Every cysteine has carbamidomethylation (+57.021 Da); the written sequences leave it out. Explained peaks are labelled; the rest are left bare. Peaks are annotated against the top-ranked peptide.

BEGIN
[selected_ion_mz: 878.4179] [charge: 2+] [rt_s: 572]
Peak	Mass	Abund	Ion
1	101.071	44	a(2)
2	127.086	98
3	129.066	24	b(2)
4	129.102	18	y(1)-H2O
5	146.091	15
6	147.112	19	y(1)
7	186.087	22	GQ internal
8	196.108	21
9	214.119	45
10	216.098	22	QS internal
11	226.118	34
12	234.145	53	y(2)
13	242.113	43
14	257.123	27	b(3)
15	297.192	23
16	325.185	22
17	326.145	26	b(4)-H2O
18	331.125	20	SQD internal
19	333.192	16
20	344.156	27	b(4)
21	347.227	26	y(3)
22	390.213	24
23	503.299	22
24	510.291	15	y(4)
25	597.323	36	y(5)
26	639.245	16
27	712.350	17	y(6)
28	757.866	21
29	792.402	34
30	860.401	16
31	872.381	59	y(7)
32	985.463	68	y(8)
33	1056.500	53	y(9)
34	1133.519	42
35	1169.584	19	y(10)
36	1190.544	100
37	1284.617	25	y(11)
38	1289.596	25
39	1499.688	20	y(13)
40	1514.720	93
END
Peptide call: AGQSQDLALCDSYISK
Reliability: high
Other possibilities: none in contention
Mods: only the fixed ones | Monoisotopic mass: 1754.8145 Da | Error: +3.8 ppm | Backbone bonds with an ion: 14 of 15 | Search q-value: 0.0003 | Neutral mass: 1754.821 Da

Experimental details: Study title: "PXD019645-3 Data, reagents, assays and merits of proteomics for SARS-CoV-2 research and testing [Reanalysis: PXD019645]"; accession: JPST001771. Sample conditions: material: cells. Digestion: trypsin. Instrument used: Orbitrap Fusion Lumos.